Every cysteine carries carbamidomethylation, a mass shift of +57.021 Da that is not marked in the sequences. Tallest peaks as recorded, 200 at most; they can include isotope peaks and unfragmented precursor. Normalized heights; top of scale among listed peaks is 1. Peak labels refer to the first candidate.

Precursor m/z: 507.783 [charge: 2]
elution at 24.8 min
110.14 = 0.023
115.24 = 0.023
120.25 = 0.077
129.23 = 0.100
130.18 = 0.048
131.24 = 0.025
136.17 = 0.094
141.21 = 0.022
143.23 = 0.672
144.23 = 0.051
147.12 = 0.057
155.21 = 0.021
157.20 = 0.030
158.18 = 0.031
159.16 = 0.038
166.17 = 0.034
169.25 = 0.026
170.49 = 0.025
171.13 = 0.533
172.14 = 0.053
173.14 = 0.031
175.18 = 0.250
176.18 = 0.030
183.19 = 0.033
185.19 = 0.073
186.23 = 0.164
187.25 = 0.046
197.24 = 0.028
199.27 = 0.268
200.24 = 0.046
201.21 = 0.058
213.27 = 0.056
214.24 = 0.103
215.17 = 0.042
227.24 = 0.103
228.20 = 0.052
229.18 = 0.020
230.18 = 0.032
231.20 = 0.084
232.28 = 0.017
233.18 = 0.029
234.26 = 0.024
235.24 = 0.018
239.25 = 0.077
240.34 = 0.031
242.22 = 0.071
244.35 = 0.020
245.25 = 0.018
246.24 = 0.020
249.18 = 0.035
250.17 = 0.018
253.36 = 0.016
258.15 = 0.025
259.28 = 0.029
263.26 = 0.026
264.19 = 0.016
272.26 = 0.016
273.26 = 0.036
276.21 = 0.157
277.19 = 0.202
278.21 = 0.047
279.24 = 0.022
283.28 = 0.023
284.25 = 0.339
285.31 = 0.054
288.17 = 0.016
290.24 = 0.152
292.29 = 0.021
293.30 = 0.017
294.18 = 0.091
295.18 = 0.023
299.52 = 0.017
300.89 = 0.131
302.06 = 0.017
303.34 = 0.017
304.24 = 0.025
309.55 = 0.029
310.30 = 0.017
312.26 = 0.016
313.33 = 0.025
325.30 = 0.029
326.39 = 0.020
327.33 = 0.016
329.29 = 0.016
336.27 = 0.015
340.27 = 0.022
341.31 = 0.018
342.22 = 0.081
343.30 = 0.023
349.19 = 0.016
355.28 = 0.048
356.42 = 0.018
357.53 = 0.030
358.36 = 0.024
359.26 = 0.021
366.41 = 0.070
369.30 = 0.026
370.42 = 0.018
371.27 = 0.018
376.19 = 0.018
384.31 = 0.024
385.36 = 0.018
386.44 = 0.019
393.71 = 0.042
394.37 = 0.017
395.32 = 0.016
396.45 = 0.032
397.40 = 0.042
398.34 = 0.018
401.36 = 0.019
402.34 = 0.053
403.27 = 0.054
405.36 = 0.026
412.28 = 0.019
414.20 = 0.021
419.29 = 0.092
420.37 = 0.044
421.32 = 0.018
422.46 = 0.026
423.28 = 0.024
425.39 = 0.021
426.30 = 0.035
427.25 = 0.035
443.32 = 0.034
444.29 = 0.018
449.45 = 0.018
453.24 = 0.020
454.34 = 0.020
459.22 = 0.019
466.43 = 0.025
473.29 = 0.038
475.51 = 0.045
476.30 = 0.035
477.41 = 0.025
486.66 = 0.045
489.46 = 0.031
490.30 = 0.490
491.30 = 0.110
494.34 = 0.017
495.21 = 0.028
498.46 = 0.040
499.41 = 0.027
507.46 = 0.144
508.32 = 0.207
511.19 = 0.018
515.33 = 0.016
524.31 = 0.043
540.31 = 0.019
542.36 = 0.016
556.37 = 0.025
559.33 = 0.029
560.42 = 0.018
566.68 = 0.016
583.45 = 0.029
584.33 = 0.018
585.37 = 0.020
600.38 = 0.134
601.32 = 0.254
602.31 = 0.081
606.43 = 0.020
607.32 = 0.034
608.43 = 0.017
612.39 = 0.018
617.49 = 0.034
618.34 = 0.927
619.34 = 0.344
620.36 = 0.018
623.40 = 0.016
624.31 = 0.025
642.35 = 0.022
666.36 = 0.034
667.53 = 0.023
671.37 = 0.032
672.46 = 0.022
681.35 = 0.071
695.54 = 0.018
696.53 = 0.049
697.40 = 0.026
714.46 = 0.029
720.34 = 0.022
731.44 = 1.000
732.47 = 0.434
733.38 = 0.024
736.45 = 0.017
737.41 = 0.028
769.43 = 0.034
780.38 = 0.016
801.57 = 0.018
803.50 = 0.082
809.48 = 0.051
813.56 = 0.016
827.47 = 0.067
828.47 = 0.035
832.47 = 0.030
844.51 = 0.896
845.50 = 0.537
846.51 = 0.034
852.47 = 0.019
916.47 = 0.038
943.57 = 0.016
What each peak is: 175.18 = y1; 290.24 = y2; 419.29 = y3; 490.30 = y4; 618.34 = y5; 731.44 = y6; 844.51 = y7; 171.13 = b2; 284.25 = b3; 397.40 = b4; 157.20 = y1-H2O; 158.18 = y1-NH3; 473.29 = y4-NH3; 600.38 = y5-H2O; 601.32 = y5-NH3; 300.89 = y5-H2O 2+; 143.23 = a2; 491.30 = y4 13C; 602.31 = y5-NH3 13C; 619.34 = y5 13C; 732.47 = y6 13C; 845.50 = y7 13C
Candidate: AVLLQAEDR
Reliability: 99%
Other candidates: none close
Chemical formula: C43H75N13O15; Calculated monoisotopic mass: 1013.5506 Da; Bond coverage: 7 of 8; Protein: Malonyl-CoA decarboxylase, mitochondrial (MLYCD, O95822); Protein's organism: Homo sapiens; Termini: one end was not made by the enzyme

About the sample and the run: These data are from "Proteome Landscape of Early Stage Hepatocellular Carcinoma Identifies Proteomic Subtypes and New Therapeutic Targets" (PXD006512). The analysed material came from Homo sapiens. Protein cleavage by trypsin. The measurements used Orbitrap Fusion as the mass spectrometer and HCD for fragmentation. Low-resolution MS/MS; allow 0.5 m/z on fragment masses.